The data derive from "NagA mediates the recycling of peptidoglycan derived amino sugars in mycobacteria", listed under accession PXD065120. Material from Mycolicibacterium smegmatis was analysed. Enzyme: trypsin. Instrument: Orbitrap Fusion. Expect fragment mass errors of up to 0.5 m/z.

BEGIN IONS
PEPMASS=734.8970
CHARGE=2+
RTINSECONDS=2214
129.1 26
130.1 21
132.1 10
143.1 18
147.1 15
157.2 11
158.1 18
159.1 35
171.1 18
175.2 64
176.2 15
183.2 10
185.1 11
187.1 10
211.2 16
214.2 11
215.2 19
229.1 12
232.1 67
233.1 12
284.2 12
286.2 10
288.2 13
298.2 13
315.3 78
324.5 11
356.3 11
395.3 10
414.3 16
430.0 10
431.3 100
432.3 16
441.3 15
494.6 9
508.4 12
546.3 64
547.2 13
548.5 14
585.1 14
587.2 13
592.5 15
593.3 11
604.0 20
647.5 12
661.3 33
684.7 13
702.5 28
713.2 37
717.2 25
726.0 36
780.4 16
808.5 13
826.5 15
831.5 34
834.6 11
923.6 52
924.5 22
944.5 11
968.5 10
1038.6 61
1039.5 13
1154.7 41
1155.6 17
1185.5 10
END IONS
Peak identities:
mz,ion
157.2,y1-H2O
158.1,y1-NH3
159.1,b2
175.2,y1
229.1,y2-NH3
286.2,y3-NH3
298.2,b3-NH3
315.3,b3
356.3,y4-H2O
395.3,b4-NH3
431.3,y5
432.3,y5 M+1
508.4,b5-NH3
546.3,y6
547.2,y6 M+1
548.5,b11++
661.3,y7
684.7,y14++
726.0,p-H2O++
808.5,b8
831.5,y9
923.6,b9
924.5,b9 M+1
944.5,y10
1038.6,b10
1039.5,b10 M+1
1154.7,y12
1155.6,y12 M+1
Best hit: TGRPLIGIN(deam)DGAGAR - 99%
Formula: C61H105N21O21
Theoretical neutral mass: 1467.7794 Da
Precursor mass error: +0.0 ppm
Protein: Propionyl-CoA carboxylase beta chain (MSMEG_1813, A0QTE7)
Precursor neutral mass: 1467.779 Da